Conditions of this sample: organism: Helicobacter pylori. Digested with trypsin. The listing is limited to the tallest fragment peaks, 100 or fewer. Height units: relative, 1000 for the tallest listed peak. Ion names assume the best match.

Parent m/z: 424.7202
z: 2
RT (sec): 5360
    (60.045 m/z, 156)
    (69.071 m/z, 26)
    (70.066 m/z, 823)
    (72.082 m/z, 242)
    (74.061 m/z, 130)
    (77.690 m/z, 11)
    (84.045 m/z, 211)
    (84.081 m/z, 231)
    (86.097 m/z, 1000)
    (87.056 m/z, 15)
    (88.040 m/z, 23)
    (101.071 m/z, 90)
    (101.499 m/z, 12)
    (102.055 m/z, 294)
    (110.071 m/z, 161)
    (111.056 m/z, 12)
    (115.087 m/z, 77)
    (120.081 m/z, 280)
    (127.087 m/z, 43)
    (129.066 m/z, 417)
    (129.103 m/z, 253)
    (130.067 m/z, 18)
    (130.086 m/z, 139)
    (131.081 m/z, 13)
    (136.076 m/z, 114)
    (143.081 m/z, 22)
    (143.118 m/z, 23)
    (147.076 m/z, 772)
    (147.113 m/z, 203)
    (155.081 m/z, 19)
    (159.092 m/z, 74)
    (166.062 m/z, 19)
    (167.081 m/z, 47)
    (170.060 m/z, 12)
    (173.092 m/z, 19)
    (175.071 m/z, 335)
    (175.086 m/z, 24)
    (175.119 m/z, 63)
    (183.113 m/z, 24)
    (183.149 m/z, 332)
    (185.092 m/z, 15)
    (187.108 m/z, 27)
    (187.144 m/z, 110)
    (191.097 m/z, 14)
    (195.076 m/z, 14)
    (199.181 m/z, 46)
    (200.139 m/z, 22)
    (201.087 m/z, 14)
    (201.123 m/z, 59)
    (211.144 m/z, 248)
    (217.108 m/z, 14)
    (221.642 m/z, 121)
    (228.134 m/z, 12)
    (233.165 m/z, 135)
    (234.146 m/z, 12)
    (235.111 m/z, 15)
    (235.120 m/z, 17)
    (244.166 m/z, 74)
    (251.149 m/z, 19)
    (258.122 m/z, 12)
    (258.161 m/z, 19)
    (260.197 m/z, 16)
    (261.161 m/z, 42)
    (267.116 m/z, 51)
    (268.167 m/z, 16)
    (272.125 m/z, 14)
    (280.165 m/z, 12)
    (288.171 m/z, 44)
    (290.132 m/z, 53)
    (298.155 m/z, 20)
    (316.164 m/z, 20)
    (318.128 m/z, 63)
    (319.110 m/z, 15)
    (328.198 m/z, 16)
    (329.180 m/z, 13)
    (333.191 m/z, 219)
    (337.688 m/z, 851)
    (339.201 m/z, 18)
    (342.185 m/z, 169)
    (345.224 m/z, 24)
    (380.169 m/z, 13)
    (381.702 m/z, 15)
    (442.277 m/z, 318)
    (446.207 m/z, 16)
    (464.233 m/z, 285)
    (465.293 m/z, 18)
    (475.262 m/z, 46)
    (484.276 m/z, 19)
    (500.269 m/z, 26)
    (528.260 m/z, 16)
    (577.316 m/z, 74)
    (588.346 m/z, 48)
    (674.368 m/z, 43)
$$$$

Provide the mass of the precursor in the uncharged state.
Neutral mass = 2 × (m/z − 1.00728) = 847.426 Da.

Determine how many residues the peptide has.
Peptide length = 7 residues.

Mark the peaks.
147.113 -> y1, 333.191 -> y2, 464.233 -> y3, 577.316 -> y4, 674.368 -> y5, 337.688 -> y5^2+, 175.071 -> b2, 272.125 -> b3, 129.103 -> y1-H2O, 130.086 -> y1-NH3, 316.164 -> y2-NH3, 60.045 -> a1, 147.076 -> a2, 167.081 -> internal SP-H2O, 183.149 -> internal PL-CO, 185.092 -> internal SP, 211.144 -> internal PL, 290.132 -> internal MW-CO, 318.128 -> internal MW, 342.185 -> internal PLM, 528.260 -> internal PLMW, 70.066 -> imm(P), 84.081 -> imm(K-NH3), 86.097 -> imm(L/I), 159.092 -> imm(W)

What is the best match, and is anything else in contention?
SSPLMWK [0.99]

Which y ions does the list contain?
y1, y2, y3, y4 and y5.

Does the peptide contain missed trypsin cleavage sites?
None were missed.

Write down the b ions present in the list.
b2 and b3.